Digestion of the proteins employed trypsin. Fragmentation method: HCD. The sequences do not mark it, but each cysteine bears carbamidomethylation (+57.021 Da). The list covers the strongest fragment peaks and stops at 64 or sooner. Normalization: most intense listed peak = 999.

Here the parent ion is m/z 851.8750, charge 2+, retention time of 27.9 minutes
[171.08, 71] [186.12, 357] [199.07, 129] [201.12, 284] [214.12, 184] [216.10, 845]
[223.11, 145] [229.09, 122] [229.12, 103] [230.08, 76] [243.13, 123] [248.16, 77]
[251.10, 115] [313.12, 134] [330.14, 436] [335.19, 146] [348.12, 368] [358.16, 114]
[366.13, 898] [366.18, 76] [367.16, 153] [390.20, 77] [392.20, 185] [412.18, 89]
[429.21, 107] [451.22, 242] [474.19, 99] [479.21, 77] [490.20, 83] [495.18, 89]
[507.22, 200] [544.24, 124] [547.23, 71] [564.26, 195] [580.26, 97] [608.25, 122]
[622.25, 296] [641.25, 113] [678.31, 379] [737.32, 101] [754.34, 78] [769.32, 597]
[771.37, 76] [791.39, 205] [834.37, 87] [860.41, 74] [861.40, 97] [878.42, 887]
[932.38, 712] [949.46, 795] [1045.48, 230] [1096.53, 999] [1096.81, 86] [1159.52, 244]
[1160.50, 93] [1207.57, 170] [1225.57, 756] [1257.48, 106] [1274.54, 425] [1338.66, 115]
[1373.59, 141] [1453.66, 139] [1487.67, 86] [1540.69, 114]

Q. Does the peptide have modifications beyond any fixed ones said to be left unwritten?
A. None.

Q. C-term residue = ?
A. It is lysine (K).

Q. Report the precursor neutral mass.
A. (m/z − 1.00728) × 2 = 1701.735 Da.

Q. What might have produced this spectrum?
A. TNNVDNLYFDDNMK
Confidence: 99%
Other candidates: -

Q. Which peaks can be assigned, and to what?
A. 199.07 = b2-NH3, 216.10 = b2, 313.12 = b3-NH3, 330.14 = b3, 392.20 = y3, 412.18 = b4-NH3, 429.21 = b4, 490.20 = y4-NH3, 507.22 = y4, 544.24 = b5, 580.26 = y9++, 622.25 = y5, 641.25 = b6-NH3, 678.31 = y11-H2O++, 754.34 = b7-NH3, 769.32 = y6, 771.37 = b7, 932.38 = y7, 1045.48 = y8, 1159.52 = y9, 1274.54 = y10, 1373.59 = y11, 1487.67 = y12
Likely also present: YSDIEFASLNNDSTK, charge 2, m/z 852.40; its peaks: 248.16 = y2, 251.10 = b2, 335.19 = y3, 366.13 = b3, 564.26 = y5, 608.25 = b5, 791.39 = y7, 878.42 = y8, 949.46 = y9, 1096.53 = y10, 1225.57 = y11, 1338.66 = y12